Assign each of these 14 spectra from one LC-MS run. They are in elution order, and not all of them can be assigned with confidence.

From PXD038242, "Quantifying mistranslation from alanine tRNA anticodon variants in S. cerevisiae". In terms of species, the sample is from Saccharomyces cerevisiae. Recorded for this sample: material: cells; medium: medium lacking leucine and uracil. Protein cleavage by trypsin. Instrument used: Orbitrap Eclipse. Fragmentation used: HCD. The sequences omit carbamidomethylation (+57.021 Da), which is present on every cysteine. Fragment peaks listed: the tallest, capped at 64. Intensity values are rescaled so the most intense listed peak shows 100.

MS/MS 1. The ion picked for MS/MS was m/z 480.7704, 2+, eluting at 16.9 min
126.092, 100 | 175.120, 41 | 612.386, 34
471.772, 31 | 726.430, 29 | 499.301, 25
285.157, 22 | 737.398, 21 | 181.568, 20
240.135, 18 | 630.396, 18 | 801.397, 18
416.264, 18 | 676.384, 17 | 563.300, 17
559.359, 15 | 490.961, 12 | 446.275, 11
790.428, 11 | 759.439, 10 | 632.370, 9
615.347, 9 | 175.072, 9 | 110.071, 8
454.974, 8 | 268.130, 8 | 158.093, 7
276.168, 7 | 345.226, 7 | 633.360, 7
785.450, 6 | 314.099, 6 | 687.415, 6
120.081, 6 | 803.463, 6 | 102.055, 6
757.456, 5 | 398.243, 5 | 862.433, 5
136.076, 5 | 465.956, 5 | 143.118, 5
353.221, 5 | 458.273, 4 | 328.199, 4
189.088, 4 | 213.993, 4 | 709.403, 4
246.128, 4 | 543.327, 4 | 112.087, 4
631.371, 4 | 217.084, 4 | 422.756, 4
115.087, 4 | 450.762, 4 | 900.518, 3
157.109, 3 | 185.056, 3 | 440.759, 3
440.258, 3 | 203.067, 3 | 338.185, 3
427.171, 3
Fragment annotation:
Imm-R-NH3: 112.09
Imm-K(ac)-NH3: 126.09
a1: 143.12
y1-H2O: 157.11
y1-NH3: 158.09
y1: 175.12
b2-NH3: 268.13
b2: 285.16
y2-NH3: 328.20
y2: 345.23
b3: 398.24
y3: 416.26
y4-CH4SO: 499.30
y4: 563.30
y5-CH4SO: 612.39
y5: 676.38
y6-CH4SO: 726.43
y6: 790.43
Shortlist:
1. K(ac)NIM(ox)AK(ac)R [90%]

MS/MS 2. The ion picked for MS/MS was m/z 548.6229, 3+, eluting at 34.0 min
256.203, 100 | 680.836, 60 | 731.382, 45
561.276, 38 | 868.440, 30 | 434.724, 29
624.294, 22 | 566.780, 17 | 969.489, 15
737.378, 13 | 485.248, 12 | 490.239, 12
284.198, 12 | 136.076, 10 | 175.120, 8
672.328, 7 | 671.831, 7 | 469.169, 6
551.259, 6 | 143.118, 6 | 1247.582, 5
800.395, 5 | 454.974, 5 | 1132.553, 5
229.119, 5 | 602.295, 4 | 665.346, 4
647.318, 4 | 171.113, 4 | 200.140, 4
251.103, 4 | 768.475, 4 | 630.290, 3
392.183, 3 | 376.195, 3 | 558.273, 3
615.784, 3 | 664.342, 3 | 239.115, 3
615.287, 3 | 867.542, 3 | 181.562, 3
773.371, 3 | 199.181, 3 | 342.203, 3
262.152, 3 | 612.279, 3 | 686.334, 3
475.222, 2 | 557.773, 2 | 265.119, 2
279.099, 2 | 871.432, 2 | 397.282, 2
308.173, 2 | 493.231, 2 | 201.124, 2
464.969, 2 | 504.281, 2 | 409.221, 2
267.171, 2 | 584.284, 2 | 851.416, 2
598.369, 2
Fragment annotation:
Imm-Y: 136.08
a1: 143.12
y1: 175.12
int LD-CO: 201.12
int LD: 229.12
int TH: 239.12
int DY-CO: 251.10
a2: 256.20
y2: 262.15
int YT: 265.12
b2-NH3: 267.17
int DY: 279.10
b2: 284.20
int HK(ac): 308.17
int ILD: 342.20
y3: 376.20
int LDY: 392.18
b3: 397.28
int THK(ac): 409.22
y7 2+: 434.72
y8 2+: 485.25
y4: 490.24
int LDYT: 493.23
y9-H2O 2+: 557.77
y9-H2O 2+ 13C: 558.27
y5: 561.28
y9 2+: 566.78
y10-H2O 2+: 615.29
y10-NH3 2+: 615.78
y10 2+: 624.29
y11-H2O 2+: 671.83
y11-NH3 2+: 672.33
y11 2+: 680.84
y6: 731.38
y12 2+: 737.38
y7-NH3: 851.42
y7: 868.44
y8: 969.49
y9: 1132.55
y10: 1247.58
Shortlist:
1. K(ac)ILDYTHK(ac)ANNSR [90%]

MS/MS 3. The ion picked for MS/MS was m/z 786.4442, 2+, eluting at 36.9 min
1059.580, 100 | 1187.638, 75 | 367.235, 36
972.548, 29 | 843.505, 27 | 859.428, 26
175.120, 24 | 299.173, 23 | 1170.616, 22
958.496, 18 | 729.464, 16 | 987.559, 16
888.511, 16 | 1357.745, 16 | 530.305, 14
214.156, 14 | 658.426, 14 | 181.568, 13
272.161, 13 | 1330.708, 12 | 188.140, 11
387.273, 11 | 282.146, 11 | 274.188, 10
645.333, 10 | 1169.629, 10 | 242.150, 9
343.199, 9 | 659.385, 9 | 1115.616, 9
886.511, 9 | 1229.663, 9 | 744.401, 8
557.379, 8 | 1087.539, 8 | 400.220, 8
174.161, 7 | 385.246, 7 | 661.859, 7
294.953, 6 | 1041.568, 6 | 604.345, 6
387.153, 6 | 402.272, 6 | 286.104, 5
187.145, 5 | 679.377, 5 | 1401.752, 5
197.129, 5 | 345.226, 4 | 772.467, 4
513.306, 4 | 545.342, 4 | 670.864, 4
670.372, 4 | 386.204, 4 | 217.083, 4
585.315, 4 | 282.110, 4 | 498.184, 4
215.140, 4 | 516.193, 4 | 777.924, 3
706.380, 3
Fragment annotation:
y1: 175.12
a2: 187.15
b2-H2O: 197.13
b2: 215.14
int SE: 217.08
int TK(ac): 272.16
y2: 274.19
int K(ac)Q: 299.17
int ATK(ac): 343.20
b3-H2O: 367.24
b3: 385.25
int K(ac)QS: 386.20
y3: 387.27
int TK(ac)Q: 400.22
b4: 513.31
y4: 557.38
y10-H2O 2+: 585.32
y5: 658.43
y11-H2O 2+: 670.37
y11-NH3 2+: 670.86
y11 2+: 679.38
y6: 729.46
prec-NH3 2+: 777.92
y7: 843.51
y8: 972.55
y9-H2O: 1041.57
y9: 1059.58
y10-H2O: 1169.63
y10-NH3: 1170.62
y10: 1187.64
y11: 1357.75
Shortlist:
1. ITK(ac)QSENATK(ac)LVR [90%]

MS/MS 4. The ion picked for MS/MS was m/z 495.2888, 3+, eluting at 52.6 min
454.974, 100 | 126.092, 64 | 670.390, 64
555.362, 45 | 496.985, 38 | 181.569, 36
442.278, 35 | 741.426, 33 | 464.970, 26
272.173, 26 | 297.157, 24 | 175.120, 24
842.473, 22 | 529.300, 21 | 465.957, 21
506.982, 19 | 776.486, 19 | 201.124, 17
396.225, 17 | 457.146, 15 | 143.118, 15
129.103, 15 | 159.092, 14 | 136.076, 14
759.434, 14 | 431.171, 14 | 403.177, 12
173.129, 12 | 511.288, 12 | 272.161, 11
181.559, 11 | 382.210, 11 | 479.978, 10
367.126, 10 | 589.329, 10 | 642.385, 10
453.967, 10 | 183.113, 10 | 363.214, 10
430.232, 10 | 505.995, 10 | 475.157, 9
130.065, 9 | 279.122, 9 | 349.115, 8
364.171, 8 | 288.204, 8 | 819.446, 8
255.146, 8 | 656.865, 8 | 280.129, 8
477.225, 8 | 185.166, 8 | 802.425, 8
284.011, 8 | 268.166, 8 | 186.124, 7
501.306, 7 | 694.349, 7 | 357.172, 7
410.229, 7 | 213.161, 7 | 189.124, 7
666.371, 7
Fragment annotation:
Imm-K(ac)-NH3: 126.09
Imm-K(ac): 143.12
y1: 175.12
y2-NH3: 255.15
b2: 272.16
y2: 272.17
b7-H2O 2+: 363.21
b4: 430.23
y3: 442.28
a5: 501.31
b5-H2O: 511.29
b5: 529.30
y4: 555.36
b6: 642.39
y5: 670.39
y6: 741.43
y7: 842.47
Shortlist:
1. TK(ac)TGVLTADIK(ac)PR [85%]

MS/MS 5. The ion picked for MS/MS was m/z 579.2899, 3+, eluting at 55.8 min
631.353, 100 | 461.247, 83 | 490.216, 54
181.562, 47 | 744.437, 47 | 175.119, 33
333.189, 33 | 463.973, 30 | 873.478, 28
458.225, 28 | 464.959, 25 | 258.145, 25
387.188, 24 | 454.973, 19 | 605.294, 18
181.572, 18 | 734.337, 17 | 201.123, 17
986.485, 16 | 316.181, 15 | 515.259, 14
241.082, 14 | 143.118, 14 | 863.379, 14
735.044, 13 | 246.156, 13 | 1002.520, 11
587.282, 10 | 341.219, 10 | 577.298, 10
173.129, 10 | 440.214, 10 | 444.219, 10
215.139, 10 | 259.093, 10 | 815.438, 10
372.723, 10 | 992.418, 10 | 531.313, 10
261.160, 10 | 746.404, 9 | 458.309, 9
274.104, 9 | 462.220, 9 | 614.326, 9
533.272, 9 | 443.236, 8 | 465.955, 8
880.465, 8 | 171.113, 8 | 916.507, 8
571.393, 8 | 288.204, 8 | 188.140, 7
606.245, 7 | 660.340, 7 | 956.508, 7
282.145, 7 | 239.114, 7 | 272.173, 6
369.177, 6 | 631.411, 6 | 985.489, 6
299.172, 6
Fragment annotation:
Imm-K(ac): 143.12
y1: 175.12
int EE-H2O: 241.08
y2: 246.16
b2: 258.15
int EE: 259.09
int K(ac)Q: 299.17
y5 2+: 316.18
y3: 333.19
b3-H2O: 369.18
y6 2+: 372.72
b3: 387.19
b4-H2O: 440.21
y4-H2O: 443.24
y4-NH3: 444.22
b4: 458.23
y4: 461.25
a5: 577.30
b5-H2O: 587.28
b5: 605.29
y5-NH3: 614.33
y5: 631.35
b6: 734.34
y6: 744.44
b7: 863.38
y7: 873.48
y8-NH3: 985.49
b8: 992.42
y8: 1002.52
Shortlist:
1. SK(ac)EAFEEEIK(ac)QSAR [75%]

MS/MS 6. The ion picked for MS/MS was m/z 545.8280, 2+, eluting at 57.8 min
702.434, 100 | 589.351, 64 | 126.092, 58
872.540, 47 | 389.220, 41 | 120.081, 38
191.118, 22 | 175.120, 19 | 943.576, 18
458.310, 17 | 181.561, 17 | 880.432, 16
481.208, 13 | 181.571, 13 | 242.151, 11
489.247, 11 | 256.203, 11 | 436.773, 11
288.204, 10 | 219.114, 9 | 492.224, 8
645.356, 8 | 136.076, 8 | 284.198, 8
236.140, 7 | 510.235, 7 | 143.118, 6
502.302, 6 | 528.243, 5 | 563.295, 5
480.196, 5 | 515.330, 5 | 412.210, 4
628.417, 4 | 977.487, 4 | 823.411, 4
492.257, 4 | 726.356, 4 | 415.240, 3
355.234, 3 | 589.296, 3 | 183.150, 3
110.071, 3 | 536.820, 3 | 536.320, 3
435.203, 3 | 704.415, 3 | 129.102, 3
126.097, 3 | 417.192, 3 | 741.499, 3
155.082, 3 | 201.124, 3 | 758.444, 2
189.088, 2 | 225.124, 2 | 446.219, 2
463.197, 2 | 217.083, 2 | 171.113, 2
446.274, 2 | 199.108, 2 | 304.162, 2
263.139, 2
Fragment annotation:
Imm-F: 120.08
Imm-K(ac)-NH3: 126.09
Imm-K(ac): 143.12
y1: 175.12
a2: 191.12
b2: 219.11
int AK(ac): 242.15
int K(ac)L-CO: 256.20
int K(ac)L: 284.20
y2: 288.20
int AK(ac)L: 355.23
b3: 389.22
int K(ac)LM: 415.24
y6 2+: 436.77
y3: 458.31
b4: 502.30
prec-H2O 2+: 536.82
y4: 589.35
y5: 702.43
y6: 872.54
y7: 943.58
Shortlist:
1. FAK(ac)LMK(ac)IR [90%]

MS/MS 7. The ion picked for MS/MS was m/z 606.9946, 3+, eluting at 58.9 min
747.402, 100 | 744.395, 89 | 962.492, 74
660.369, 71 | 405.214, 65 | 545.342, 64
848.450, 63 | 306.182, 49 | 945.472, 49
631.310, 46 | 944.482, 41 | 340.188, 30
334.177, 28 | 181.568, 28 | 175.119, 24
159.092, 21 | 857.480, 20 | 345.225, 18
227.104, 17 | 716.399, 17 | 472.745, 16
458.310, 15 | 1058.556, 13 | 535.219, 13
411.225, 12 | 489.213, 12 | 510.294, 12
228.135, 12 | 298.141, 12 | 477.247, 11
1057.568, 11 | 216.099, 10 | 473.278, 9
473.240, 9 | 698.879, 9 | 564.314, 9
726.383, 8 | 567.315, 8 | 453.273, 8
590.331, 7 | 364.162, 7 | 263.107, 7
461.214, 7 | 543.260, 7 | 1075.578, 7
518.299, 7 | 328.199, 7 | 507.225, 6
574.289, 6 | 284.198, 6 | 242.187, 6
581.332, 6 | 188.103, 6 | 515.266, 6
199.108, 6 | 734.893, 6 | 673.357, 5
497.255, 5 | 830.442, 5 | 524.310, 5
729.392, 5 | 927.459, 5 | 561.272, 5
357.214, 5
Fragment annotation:
y1: 175.12
int NT-CO: 188.10
int PE-CO: 199.11
int NT: 216.10
int PE: 227.10
int LN: 228.14
int LK(ac): 284.20
int APE: 298.14
a2: 306.18
y2-NH3: 328.20
b2: 334.18
int PEL: 340.19
y2: 345.23
b3: 405.21
int APEL: 411.23
int PELL: 453.27
y3: 458.31
y8-H2O 2+: 472.75
y8-NH3 2+: 473.24
y4: 545.34
int PELLN: 567.32
b5: 631.31
y5: 660.37
y12-H2O 2+: 698.88
a6: 716.40
b6-H2O: 726.38
y6-H2O: 729.39
y13-NH3 2+: 734.89
b6: 744.40
y6: 747.40
y7-H2O: 830.44
y7: 848.45
b7: 857.48
y8-H2O: 944.48
y8-NH3: 945.47
y8: 962.49
y9-H2O: 1057.57
y9-NH3: 1058.56
y9: 1075.58
Shortlist:
1. K(ac)YAPELLNTSDSLK(ac)R [90%]

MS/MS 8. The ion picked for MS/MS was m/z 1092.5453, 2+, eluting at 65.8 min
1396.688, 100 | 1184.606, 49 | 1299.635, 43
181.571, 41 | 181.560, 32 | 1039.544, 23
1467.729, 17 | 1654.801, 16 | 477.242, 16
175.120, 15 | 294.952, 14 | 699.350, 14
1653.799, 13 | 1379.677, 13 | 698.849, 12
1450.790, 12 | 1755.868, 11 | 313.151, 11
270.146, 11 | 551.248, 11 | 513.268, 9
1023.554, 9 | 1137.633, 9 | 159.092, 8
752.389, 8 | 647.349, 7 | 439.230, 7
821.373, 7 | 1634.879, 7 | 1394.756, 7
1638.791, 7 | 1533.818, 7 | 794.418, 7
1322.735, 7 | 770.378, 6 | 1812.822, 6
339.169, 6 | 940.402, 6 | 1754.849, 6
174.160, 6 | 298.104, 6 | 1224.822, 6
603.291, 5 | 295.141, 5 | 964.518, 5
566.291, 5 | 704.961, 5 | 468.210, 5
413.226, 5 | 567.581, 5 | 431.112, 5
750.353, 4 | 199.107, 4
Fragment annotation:
Imm-W: 159.09
y1: 175.12
b4-H2O: 313.15
y5: 477.24
b6-H2O: 513.27
y7: 647.35
y13 2+: 698.85
b7-H2O: 699.35
int PNGYK(carb)F: 750.35
b8-H2O: 770.38
y8: 794.42
y12: 1299.64
y13-NH3: 1379.68
y13: 1396.69
y14: 1467.73
y15: 1653.80
y15 13C: 1654.80
y16: 1754.85
Shortlist:
1. AATSVTWAPNGYK(carb)FAVGSSAR [35%]

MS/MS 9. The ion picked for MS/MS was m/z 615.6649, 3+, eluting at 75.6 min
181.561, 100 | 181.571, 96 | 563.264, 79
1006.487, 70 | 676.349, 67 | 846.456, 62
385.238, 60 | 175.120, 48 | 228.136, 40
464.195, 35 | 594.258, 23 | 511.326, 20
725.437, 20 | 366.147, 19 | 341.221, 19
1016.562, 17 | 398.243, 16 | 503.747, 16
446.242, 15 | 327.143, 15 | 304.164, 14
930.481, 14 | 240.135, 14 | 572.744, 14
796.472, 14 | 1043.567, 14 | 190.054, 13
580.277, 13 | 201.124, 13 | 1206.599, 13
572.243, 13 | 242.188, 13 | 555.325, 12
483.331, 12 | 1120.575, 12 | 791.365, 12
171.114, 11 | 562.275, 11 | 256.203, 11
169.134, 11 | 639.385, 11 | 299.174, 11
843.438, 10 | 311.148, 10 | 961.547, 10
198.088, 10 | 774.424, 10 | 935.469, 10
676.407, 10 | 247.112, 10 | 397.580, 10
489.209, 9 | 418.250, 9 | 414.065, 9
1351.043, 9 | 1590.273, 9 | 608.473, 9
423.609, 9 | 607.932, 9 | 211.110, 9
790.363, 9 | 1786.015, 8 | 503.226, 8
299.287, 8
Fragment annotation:
b3 2+: 171.11
y1: 175.12
int SL: 201.12
b2-NH3: 211.11
b2: 228.14
int GIQ: 299.17
y2: 304.16
b3: 341.22
b4: 398.24
y3: 464.20
a5: 483.33
y7 2+: 503.75
b5: 511.33
y4: 563.26
b6: 639.39
y5: 676.35
y6: 846.46
y7: 1006.49
y9: 1206.60
Shortlist:
1. GK(ac)LGIQSLCK(ac)IVCER [85%]

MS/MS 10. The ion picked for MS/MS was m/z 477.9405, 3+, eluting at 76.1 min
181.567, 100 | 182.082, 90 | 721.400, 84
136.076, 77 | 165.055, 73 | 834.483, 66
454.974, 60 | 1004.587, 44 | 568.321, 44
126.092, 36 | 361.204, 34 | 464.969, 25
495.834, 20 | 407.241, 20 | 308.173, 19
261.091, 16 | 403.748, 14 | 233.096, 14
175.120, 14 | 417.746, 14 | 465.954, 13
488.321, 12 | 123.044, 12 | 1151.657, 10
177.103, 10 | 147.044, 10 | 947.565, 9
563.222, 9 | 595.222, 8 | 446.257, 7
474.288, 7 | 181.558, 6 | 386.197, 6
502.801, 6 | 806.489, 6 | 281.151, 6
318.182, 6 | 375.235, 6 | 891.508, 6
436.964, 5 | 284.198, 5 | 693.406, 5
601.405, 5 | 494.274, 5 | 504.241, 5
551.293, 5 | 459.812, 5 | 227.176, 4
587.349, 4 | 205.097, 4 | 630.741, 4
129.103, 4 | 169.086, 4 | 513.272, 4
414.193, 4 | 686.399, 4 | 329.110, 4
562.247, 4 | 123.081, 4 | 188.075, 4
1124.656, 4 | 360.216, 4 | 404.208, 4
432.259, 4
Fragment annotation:
Imm-K(ac)-NH3: 126.09
Imm-Y: 136.08
int GF-CO: 177.10
y1: 182.08
int GF: 205.10
int IL: 227.18
y2: 281.15
int K(ac)I: 284.20
b2: 308.17
int LGF: 318.18
b6 2+: 361.20
b3: 407.24
b7 2+: 417.75
b8 2+: 474.29
b4: 494.27
b9 2+: 502.80
b5: 551.29
a6: 693.41
b6: 721.40
a7: 806.49
b7: 834.48
b8: 947.57
b9: 1004.59
b10: 1151.66
Shortlist:
1. K(ac)HVSGK(ac)ILGFVY [90%]

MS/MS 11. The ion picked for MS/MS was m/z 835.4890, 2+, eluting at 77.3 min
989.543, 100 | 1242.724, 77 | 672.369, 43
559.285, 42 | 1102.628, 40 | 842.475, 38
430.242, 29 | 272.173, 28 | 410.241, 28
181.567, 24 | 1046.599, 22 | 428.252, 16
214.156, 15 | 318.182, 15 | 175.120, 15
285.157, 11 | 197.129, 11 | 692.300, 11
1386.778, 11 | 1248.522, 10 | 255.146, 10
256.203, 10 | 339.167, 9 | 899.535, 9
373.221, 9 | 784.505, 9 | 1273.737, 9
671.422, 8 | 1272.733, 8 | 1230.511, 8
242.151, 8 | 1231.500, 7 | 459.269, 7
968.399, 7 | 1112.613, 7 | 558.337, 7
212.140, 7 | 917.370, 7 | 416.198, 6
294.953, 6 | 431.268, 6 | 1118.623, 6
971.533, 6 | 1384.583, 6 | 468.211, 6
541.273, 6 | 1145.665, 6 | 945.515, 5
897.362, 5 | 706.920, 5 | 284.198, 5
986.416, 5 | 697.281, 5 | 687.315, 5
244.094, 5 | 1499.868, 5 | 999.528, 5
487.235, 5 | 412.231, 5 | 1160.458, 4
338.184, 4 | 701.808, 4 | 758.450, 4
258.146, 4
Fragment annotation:
y1: 175.12
b2: 258.15
b3-H2O: 410.24
b3: 428.25
y3: 459.27
y4: 558.34
y5: 671.42
y11 2+: 706.92
y6: 784.51
y7: 899.54
y8: 1046.60
y9: 1145.67
y10: 1242.72
y12: 1499.87
Shortlist:
1. K(ac)SK(ac)PVFDILVK(ac)NR [90%]

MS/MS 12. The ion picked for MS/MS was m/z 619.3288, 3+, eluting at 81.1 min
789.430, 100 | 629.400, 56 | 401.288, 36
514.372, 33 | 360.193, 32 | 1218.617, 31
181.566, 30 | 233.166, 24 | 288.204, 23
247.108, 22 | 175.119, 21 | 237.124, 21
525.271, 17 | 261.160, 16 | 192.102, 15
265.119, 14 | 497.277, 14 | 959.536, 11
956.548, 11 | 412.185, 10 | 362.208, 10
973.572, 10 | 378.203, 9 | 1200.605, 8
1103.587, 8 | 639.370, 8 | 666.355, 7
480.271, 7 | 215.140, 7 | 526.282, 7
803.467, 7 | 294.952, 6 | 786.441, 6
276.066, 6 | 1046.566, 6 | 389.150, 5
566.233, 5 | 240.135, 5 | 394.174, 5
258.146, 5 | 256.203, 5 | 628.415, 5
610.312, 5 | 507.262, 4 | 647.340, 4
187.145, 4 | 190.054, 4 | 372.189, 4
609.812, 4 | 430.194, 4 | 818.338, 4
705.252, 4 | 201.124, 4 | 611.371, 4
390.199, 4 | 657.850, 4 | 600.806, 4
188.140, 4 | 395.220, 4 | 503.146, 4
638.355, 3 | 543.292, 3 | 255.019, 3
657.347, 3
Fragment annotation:
y1: 175.12
int TL-CO: 187.15
int TL: 215.14
int LF-CO: 233.17
a2: 237.12
int SK(ac)-H2O: 240.14
b2-H2O: 247.11
int SK(ac): 258.15
int LF: 261.16
b2: 265.12
int CD: 276.07
y2: 288.20
b3-H2O: 360.19
int TLF: 362.21
b3: 378.20
int CDI: 389.15
y6 2+: 395.22
y3: 401.29
int N(deam)GSK(ac): 430.19
y7 2+: 480.27
a4: 497.28
b4-H2O: 507.26
y4: 514.37
b4: 525.27
y9-H2O 2+: 543.29
y10-H2O 2+: 600.81
y10 2+: 609.81
y10 2+ 13C: 610.31
y5: 629.40
b5: 638.36
y11-H2O 2+: 657.35
y11-H2O 2+ 13C: 657.85
y11 2+: 666.36
y6: 789.43
y7: 959.54
y8: 1046.57
y9: 1103.59
y10-H2O: 1200.61
y10: 1218.62
Shortlist:
1. YTLFIN(deam)GSK(ac)CDIILR [90%]

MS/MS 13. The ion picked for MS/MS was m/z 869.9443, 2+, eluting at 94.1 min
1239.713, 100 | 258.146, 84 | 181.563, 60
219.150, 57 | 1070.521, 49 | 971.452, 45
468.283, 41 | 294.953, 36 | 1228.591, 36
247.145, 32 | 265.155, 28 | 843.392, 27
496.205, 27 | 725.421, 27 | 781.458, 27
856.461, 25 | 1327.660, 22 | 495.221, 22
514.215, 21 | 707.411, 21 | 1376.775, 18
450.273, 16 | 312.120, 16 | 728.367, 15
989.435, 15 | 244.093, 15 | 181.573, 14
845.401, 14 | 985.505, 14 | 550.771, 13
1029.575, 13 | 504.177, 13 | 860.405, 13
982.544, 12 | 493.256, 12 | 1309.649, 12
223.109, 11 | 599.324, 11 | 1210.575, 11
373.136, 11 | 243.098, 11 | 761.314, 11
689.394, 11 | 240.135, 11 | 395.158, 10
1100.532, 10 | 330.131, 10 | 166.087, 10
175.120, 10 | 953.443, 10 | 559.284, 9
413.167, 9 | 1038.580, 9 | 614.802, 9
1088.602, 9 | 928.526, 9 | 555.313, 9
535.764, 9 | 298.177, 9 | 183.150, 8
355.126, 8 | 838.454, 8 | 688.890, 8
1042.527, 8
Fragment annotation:
y1: 166.09
b2-H2O: 240.14
y2-H2O: 247.15
b2: 258.15
y2: 265.16
int PLS: 298.18
int EDQ-H2O: 355.13
int EDQ: 373.14
b4-H2O: 450.27
b4: 468.28
b8 2+: 493.26
int MEDQ: 504.18
b9 2+: 550.77
b5: 555.31
int PLSK(ac)M: 599.32
b10 2+: 614.80
b6-H2O: 707.41
b6: 725.42
int PLSK(ac)ME: 728.37
b7-H2O: 838.45
b7: 856.46
b8: 985.51
b9: 1100.53
b10-H2O: 1210.58
b10: 1228.59
b11-H2O: 1309.65
b11: 1327.66
Shortlist:
1. SK(ac)PLSK(ac)MEDQVFVF [55%]
2. (ac)-SKPLSK(ac)MEDQVFVF [25%]
The fragments leave the site open.

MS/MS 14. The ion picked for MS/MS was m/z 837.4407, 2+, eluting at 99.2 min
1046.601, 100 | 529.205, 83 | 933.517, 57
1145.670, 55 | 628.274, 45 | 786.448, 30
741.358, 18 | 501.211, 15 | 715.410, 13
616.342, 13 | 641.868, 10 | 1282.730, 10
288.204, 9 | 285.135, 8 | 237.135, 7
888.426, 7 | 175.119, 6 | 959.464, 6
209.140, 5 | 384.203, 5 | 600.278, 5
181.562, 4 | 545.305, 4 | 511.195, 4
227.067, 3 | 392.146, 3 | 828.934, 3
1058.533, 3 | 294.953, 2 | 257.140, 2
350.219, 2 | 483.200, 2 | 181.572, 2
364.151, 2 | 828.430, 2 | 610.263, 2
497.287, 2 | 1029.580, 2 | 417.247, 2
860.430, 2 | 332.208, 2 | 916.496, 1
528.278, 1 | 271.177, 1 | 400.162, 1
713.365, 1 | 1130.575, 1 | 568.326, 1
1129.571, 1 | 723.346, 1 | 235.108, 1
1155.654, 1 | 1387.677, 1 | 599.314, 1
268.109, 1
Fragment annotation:
y1: 175.12
int HV-CO: 209.14
b2-H2O: 227.07
int HV: 237.14
int FH-CO: 257.14
y2-NH3: 271.18
int FH: 285.14
y2: 288.20
int HVL: 350.22
a3: 364.15
int FHV: 384.20
b3: 392.15
int DFH: 400.16
y3: 417.25
int FHVL: 497.29
a4: 501.21
b4-H2O: 511.20
y4-NH3: 528.28
b4: 529.21
y4: 545.31
y5-NH3: 599.31
a5: 600.28
b5-H2O: 610.26
y5: 616.34
b5: 628.27
y11 2+: 641.87
a6: 713.37
y6: 715.41
b6-H2O: 723.35
b6: 741.36
y7: 786.45
prec-H2O 2+: 828.43
prec-H2O 2+ 13C: 828.93
a7: 860.43
b7: 888.43
y8-NH3: 916.50
y8: 933.52
b8: 959.46
y9-NH3: 1029.58
y9: 1046.60
b9: 1058.53
b10: 1129.57
b10 13C: 1130.58
y10: 1145.67
y11: 1282.73
Shortlist:
1. (ac)-SDFHVLFAVAQELR [90%]